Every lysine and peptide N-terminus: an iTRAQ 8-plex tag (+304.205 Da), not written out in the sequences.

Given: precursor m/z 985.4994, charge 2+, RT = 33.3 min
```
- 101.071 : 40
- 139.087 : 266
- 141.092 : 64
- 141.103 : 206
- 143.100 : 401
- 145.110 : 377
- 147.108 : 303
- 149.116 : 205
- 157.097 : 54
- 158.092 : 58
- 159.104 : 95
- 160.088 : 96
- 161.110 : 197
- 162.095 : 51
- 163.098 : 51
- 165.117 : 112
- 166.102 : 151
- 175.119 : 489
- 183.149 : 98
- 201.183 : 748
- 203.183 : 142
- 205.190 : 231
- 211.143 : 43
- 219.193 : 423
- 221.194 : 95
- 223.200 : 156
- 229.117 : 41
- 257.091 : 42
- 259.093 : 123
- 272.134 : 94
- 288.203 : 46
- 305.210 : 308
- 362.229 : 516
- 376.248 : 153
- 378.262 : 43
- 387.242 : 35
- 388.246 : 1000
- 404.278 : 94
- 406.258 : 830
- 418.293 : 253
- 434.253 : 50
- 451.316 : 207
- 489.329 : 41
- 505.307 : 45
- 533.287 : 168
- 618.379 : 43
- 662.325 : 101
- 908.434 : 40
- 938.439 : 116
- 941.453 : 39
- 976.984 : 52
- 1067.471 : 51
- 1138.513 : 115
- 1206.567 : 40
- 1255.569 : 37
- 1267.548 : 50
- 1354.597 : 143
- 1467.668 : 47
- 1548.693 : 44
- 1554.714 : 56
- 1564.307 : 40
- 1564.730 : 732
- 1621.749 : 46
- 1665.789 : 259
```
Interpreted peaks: 175.119 -> y(1); 533.287 -> y(4); 662.325 -> y(5); 938.439 -> y(7); 1067.471 -> y(8); 1138.513 -> y(9); 1267.548 -> y(10); 1354.597 -> y(11); 1467.668 -> y(12); 1564.730 -> y(13); 406.258 -> b(1); 158.092 -> y(1)-NH3; 272.134 -> y(2)-NH3; 378.262 -> a(1); 976.984 -> precursor-NH3(2+); 305.210 -> intact tag
Call: TPLSEAEFEEIMNR [99%]
PTMs: only the fixed ones
Molecular formula: C78[13C]7H136N21[15N]O29S
Precursor mass error: +3.7 ppm
Share of listed intensity explained: 30%
Cleavages seen: 10 of 13
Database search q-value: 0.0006
Neutral mass: 1968.984 Da
Stretches of unproven order: F8-E9, I11-N13

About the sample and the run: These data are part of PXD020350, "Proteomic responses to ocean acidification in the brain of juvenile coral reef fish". The material is from Acanthochromis polyacanthus. Conditions of this sample: material: whole brain; time: juvenile, 5 weeks old; extract: protein, tryptic peptides, SCX fractionated; mixed channels: control and elevated CO2 (short-term, long-term, inter-generational) for sensitive and tolerant parental phenotypes. Proteolysis: trypsin. Data acquired on Q Exactive HF.